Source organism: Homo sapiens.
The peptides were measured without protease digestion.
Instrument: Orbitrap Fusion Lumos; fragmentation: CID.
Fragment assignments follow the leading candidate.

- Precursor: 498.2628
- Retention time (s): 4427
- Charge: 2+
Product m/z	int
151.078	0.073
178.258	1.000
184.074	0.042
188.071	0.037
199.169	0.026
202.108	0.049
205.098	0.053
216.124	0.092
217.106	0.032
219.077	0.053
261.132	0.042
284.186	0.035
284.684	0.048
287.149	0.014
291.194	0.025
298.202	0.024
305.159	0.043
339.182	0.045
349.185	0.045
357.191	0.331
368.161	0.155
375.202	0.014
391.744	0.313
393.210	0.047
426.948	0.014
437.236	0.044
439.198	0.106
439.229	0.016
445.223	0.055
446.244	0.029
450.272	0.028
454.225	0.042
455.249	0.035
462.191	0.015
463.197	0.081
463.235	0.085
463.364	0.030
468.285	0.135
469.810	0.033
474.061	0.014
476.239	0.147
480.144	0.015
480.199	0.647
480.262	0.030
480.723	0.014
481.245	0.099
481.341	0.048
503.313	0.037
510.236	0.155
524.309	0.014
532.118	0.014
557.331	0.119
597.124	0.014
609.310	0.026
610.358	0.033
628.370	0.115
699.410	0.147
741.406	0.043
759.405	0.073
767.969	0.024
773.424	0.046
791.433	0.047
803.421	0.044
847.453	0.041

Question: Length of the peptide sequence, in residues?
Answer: The peptide is 9 residues long.

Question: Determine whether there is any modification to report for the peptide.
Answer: No, none.

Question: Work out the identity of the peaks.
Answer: {"y1": 205.10, "y2": 368.16, "y3": 439.20, "y4": 510.24, "b6": 557.33, "b7": 628.37, "b8": 791.43, "b5-H2O": 468.29, "b7-H2O": 610.36, "b8-H2O": 773.42}

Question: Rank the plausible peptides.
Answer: AVTTIAAYW
Probability: 99%

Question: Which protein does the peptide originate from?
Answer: Unconventional myosin-Ib (MYO1B, O43795), residues 782 to 790.